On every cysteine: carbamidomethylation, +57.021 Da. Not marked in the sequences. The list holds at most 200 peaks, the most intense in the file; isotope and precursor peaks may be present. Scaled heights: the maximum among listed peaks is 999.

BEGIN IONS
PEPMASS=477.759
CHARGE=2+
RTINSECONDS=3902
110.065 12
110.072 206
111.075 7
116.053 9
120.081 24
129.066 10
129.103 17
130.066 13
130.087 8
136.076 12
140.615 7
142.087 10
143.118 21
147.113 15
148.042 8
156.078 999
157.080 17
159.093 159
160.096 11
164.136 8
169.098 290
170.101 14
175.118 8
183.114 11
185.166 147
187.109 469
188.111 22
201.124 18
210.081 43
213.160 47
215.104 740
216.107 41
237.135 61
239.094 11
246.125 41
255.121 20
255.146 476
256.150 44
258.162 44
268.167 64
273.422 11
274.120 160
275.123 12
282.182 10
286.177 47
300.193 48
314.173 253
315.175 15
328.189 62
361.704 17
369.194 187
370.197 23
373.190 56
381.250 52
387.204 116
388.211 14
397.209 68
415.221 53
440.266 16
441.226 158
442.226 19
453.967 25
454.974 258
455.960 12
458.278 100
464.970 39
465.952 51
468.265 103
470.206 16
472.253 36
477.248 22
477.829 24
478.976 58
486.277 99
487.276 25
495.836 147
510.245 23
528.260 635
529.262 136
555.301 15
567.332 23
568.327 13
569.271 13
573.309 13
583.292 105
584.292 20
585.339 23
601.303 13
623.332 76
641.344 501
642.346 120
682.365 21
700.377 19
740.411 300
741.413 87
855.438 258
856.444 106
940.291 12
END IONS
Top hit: VDVLSWVH (high)
Modifications: none
Chemical formula: C45H67N11O12
Monoisotopic mass: 953.4971 Da
From protein: Glutathione hydrolase 7 (GGT7, Q9UJ14)
Protein positions: 629-636
Taxon: Homo sapiens
Neutral mass: 953.503 Da
Order not shown by the fragments: none
Fragment matches: 110.072 = imm. H, 111.075 = imm. H M+1, 156.078 = y1, 157.080 = y1 M+1, 159.093 = imm. W, 160.096 = imm. W M+1, 183.114 = LS-H2O internal, 185.166 = VL-CO internal, 187.109 = a2, 188.111 = a2 M+1, 201.124 = LS internal, 213.160 = VL internal, 215.104 = b2, 216.107 = b2 M+1, 237.135 = y2-H2O, 246.125 = SW-CO internal, 255.146 = y2, 256.150 = y2 M+1, 274.120 = SW internal, 275.123 = SW internal M+1, 282.182 = VLS-H2O internal, 286.177 = a3, 300.193 = VLS internal, 314.173 = b3, 315.175 = b3 M+1, 328.189 = DVL internal, 361.704 = y6-H2O++, 369.194 = LSW-H2O internal, 370.197 = LSW-H2O internal M+1, 373.190 = SWV internal, 387.204 = LSW internal, 388.211 = LSW internal M+1, 415.221 = DVLS internal, 441.226 = y3, 442.226 = y3 M+1, 486.277 = VLSW internal, 487.276 = VLSW internal M+1, 510.245 = y4-H2O, 528.260 = y4, 529.262 = y4 M+1, 623.332 = y5-H2O, 641.344 = y5, 642.346 = y5 M+1, 682.365 = b6-H2O, 740.411 = y6, 741.413 = y6 M+1, 855.438 = y7, 856.444 = y7 M+1

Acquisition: The sample comes from Homo sapiens. For these spectra the fragmentation method was HCD.